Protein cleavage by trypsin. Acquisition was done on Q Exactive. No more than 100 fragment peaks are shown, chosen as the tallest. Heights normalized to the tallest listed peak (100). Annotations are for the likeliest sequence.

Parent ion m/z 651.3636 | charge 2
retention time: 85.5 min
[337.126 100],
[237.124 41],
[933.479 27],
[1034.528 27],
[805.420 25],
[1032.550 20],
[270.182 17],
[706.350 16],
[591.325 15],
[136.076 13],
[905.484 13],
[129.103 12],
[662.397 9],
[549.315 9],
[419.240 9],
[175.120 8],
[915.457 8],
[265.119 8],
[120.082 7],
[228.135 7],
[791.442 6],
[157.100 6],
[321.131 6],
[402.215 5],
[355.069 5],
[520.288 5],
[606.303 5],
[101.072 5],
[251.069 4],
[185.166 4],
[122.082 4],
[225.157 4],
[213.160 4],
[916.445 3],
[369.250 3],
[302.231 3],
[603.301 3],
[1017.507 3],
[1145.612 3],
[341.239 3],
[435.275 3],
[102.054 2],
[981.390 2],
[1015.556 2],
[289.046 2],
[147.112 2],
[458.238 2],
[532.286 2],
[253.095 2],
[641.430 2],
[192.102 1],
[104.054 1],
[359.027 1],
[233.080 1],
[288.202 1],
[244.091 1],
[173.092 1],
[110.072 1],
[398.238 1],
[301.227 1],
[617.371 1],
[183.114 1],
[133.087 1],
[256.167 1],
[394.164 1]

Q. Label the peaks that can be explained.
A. 175.120 y1 | 419.240 y3 | 520.288 y4 | 591.325 y5 | 706.350 y6 | 805.420 y7 | 933.479 y8 | 1032.550 y9 | 157.100 b2 | 270.182 b3 | 369.250 b4 | 402.215 y3-NH3 | 916.445 y8-NH3 | 458.238 y8-H2O++ | 129.103 a2 | 101.072 Q immonium | 120.082 F immonium

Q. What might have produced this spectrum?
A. GVIVQVDATPFR
Probability correct: 0.99
Apparently also in the isolation window: TYENEINFLR (2+), giving 265.119 b2 | 288.202 y2 | 394.164 b3 | 435.275 y3 | 549.315 y4 | 662.397 y5 | 791.442 y6 | 905.484 y7 | 1034.528 y8